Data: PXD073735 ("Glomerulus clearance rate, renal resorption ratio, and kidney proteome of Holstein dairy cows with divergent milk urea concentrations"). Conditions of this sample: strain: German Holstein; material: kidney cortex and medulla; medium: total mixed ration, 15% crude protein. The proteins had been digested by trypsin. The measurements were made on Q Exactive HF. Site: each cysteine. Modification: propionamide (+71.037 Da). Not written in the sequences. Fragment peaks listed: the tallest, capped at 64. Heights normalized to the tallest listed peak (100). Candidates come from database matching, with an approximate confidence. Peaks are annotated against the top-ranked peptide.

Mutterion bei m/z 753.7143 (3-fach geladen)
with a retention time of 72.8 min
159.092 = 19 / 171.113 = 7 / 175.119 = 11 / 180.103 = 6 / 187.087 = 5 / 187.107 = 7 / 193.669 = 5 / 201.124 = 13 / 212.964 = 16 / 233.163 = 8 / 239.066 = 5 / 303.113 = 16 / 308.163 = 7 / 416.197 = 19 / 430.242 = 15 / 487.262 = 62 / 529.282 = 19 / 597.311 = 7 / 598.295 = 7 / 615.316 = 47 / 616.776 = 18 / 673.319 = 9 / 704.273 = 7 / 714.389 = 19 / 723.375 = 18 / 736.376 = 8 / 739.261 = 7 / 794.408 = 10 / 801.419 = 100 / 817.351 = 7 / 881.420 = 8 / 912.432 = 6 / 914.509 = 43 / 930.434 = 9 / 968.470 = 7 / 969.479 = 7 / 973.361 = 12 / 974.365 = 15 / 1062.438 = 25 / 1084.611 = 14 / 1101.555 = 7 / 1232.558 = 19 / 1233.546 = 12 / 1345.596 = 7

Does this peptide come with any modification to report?
No modifications to list.

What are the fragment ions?
- y1, 175.119
- y4, 430.242
- y5, 487.262
- y6, 615.316
- y6(2+), 308.163
- y7, 714.389
- y8, 801.419
- y9, 914.509
- y11, 1084.611
- b2, 303.113
- b3, 416.197
- b4, 529.282
- b9, 1062.438
- b11, 1232.558
- y6-H2O, 597.311
- y6-NH3, 598.295
- internal-LG, 171.113
- internal-SV, 187.107
- internal-IS, 201.124

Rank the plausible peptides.
CQLIDSSEDLGLISVQGPASR
Match probability: 99%

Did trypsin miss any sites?
No, none.

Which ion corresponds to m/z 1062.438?
m/z 1062.438 is identified as b9, representing the first 9 residues (CQLIDSSED), charge 1+.